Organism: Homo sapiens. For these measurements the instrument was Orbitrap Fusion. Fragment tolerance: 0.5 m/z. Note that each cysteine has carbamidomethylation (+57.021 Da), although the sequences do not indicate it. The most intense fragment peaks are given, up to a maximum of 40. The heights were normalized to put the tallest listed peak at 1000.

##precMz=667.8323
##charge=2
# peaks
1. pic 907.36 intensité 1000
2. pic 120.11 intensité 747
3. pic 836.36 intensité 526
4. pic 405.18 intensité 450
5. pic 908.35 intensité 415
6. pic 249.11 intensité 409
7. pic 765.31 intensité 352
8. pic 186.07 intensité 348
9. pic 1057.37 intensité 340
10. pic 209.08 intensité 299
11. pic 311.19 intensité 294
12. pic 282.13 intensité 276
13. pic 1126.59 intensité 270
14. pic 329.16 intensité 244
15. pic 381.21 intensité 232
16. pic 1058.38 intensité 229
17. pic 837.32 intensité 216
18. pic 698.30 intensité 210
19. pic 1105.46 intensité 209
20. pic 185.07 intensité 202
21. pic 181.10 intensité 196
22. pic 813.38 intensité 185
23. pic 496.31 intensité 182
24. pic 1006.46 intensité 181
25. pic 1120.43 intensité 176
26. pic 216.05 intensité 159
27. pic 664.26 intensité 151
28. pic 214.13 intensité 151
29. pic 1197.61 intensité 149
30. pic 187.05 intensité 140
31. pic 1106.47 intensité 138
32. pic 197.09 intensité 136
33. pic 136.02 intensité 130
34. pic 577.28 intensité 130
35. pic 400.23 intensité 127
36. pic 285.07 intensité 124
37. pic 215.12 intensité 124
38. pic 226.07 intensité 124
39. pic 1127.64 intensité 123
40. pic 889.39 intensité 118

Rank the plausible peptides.
LTNVAATSGDGYR(+10)
Confidence: 99%

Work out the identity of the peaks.
imm Y 136.02
y(1) 185.07
b(2)-H2O 197.09
b(2) 215.12
b(3)-H2O 311.19
b(3) 329.16
a(4) 400.23
y(3) 405.18
y(5) 577.28
y(6) 664.26
y(7) 765.31
y(8) 836.36
y(8) iso1 837.32
y(9)-H2O 889.39
y(9) 907.36
y(9) iso1 908.35
y(10) 1006.46
y(11) 1120.43

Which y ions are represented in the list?
y1, y3, y5, y6, y7, y8, y9, y10 and y11.

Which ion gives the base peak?
That's y(9) at m/z 907.36, in other words the last 9 residues (AATSGDGYR), charge 1+.